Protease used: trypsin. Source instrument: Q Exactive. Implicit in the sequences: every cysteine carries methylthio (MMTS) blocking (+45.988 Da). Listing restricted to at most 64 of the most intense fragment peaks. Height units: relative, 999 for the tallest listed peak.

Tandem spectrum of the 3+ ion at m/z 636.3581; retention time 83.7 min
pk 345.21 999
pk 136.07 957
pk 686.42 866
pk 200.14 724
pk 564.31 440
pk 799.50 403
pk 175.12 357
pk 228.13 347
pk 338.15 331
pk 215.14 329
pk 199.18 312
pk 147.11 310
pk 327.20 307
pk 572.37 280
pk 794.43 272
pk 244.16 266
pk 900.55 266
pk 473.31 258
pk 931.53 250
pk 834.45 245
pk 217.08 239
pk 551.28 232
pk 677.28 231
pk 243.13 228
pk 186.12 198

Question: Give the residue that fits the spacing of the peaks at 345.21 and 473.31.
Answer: Measured gap 128.10 versus residue mass 128.09: a match to lysine (K).

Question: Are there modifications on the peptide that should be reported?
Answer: Nope.

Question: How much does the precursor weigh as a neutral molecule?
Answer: 1906.052 Da, which is the difference m/z − 1.00728 multiplied by 3.

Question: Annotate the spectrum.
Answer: 147.11 [y1 +K], 345.21 [y3 +PT], 473.31 [y4 +K], 572.37 [y5 +V], 686.42 [y6 +N], 799.50 [y7 +L], 900.55 [y8 +T], 564.31 [b5], 327.20 [y3-H2O], 199.18 [a2], 200.14 [LN-CO internal], 215.14 [TL internal], 217.08 [SE internal], 228.13 [LN internal], 243.13 [LE internal], 338.15 [EHA internal]

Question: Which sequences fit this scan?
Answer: LLEHALNSETLNVKPTK
Assignment confidence: 99%

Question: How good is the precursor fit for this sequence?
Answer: 0.0 ppm, based on a calculated m/z of 636.3581.

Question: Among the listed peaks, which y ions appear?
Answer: y1, y3, y4, y5, y6, y7 and y8.